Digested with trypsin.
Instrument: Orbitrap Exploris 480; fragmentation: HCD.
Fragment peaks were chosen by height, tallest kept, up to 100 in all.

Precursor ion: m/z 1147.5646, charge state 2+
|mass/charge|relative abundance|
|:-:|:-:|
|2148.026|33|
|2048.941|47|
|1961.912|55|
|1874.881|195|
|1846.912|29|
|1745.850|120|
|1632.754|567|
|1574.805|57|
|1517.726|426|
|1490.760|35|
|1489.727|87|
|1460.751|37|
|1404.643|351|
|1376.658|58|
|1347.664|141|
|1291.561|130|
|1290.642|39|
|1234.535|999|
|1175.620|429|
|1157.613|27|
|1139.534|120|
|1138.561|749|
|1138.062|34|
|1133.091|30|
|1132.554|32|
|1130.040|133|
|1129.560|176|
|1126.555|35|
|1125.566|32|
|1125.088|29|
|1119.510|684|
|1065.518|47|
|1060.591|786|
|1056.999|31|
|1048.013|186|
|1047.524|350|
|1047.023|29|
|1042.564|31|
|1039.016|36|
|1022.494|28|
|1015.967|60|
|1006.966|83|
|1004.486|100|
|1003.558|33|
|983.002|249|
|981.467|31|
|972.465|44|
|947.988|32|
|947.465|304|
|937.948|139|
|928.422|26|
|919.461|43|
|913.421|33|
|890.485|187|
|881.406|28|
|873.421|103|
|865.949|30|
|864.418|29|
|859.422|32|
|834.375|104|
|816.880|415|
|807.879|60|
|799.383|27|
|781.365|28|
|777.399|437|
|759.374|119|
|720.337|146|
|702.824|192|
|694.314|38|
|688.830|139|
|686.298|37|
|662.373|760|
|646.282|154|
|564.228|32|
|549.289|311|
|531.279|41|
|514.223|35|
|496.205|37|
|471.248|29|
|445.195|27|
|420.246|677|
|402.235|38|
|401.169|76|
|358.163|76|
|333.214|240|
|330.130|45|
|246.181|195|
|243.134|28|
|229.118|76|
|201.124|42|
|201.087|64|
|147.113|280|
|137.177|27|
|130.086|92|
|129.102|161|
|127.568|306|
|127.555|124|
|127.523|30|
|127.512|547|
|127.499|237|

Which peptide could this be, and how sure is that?
AEEAYRNLGDDGLIDLESSVK
Posterior probability: 0.99
Also possible: nothing close

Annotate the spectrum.
129.102,y1-H2O
130.086,y1-NH3
147.113,y1
201.087,b2
201.124,internal-ID-CO
229.118,internal-ID
243.134,internal-LE
246.181,y2
330.130,b3
333.214,y3
358.163,internal-DLE
401.169,b4
402.235,y4-H2O
420.246,y4
445.195,internal-DLES
471.248,internal-IDLE
531.279,y5-H2O
549.289,y5
564.228,b5
646.282,b12^2
662.373,y6
694.314,b13-NH3^2
702.824,b13^2
720.337,b6
777.399,y7
807.879,b15-H2O^2
816.880,b15^2
834.375,b7
864.418,b16-H2O^2
865.949,y16^2
873.421,b16^2
890.485,y8
919.461,a8
937.948,b17^2
947.465,b8
981.467,b18^2
983.002,y18^2
1004.486,b9
1015.967,b19-H2O^2
1039.016,y19-NH3^2
1047.524,y19^2
1060.591,y10
1119.510,b10
1138.561,prec-H2O^2
1157.613,y11-H2O
1175.620,y11
1234.535,b11
1290.642,y12
1291.561,b12
1347.664,y13
1404.643,b13
1460.751,y14
1489.727,a14
1517.726,b14
1574.805,y15
1632.754,b15
1745.850,b16
1874.881,b17
1961.912,b18
2048.941,b19
2148.026,b20

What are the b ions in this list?
b2, b3, b4, b5, b6, b7, b8, b9, b10, b11, b12, b13, b14, b15, b16, b17, b18, b19 and b20.

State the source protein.
DNA-directed RNA polymerase subunit beta (rpoB1, Q6LXI9, Methanococcus maripaludis), residues 270 to 290.

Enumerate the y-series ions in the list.
y1, y2, y3, y4, y5, y6, y7, y8, y10, y11, y12, y13, y14, y15, y16, y18 and y19.

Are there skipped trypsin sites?
Yes: after R6 (1 in all).